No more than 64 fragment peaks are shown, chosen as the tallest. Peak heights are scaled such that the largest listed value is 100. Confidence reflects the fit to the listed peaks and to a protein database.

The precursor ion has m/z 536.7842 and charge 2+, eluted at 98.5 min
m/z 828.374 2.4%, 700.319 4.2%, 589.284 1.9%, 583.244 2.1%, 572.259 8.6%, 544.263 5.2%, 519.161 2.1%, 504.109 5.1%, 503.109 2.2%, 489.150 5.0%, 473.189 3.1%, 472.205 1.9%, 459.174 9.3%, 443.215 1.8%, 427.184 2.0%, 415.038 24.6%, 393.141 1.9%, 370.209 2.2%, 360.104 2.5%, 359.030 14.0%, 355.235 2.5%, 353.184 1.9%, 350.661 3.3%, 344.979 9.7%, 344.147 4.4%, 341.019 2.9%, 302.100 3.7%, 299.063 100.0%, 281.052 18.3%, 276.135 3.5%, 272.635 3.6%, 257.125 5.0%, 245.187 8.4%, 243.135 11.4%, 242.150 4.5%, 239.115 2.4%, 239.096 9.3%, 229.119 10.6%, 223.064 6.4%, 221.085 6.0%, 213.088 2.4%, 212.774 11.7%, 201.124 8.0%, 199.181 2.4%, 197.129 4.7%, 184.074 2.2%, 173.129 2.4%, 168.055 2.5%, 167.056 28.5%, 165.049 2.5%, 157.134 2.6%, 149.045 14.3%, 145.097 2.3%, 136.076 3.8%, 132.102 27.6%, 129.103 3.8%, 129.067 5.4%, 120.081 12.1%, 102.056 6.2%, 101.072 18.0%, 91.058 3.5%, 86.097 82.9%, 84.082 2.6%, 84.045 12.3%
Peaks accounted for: 132.102 y1+ | 245.187 y2+ | 229.119 b2+ | 344.147 b3+ | 459.174 b4+ | 572.259 b5+ | 700.319 b6+ | 828.374 b7+ | 355.235 y3-H2O+ | 201.124 a2+ | 544.263 a5+ | 360.104 internal-EDD | 370.209 internal-IQQ | 472.205 internal-DDIQ | 473.189 internal-EDDI | 84.045 Imm-E-H2O | 86.097 Imm-L/I | 101.072 Imm-Q | 102.056 Imm-E
Ranked matches:
- VEDDIQQLL [almost certain, 99%]
Modifications: none
Error: +8.4 ppm
Explained intensity: 38%
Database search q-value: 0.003
Order not shown by the fragments: V1-E2

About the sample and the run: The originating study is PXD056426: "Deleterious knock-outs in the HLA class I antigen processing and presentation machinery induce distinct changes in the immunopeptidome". Organism(s): Homo sapiens. Experimental condition: strain: HAP1; material: cultured cells; extract: HLA class I immunopeptides (W6/32 immunoprecipitation). Prep note: protease digestion skipped. Data were collected with HCD fragmentation on Q Exactive HF.